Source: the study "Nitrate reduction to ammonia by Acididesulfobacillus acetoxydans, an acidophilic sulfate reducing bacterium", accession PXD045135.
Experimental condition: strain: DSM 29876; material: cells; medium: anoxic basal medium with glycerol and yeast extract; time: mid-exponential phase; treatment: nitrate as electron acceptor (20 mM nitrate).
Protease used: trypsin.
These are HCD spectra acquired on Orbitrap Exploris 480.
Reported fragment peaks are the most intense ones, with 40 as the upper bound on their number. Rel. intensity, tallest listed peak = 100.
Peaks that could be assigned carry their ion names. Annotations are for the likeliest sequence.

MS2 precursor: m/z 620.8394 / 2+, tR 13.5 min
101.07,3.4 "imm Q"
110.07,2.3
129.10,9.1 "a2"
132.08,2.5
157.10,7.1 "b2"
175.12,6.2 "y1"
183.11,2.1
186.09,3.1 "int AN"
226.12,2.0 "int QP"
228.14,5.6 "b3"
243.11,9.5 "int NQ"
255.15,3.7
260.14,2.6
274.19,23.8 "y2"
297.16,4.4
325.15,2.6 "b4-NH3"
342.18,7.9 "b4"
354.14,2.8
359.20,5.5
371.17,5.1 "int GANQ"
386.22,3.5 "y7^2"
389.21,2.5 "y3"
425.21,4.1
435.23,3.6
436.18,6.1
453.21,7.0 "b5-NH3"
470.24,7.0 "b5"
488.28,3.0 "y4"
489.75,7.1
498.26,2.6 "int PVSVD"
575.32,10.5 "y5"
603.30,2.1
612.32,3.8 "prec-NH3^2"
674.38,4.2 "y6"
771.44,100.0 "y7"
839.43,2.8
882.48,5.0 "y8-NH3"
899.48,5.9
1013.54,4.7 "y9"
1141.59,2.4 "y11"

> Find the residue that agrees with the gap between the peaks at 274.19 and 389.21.
Subtraction gives 115.02, which matches the residue mass of aspartate (D) (115.03).

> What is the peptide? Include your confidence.
VGANQPVSVDVR
Confidence: secure

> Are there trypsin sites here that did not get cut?
It has none.

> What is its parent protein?
RNA polymerase sigma factor 54 interaction domain protein (DEACI_2528, A0A8S0WPQ9), residues 381 to 392.

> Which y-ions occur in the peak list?
y1, y2, y3, y4, y5, y6, y7, y9 and y11.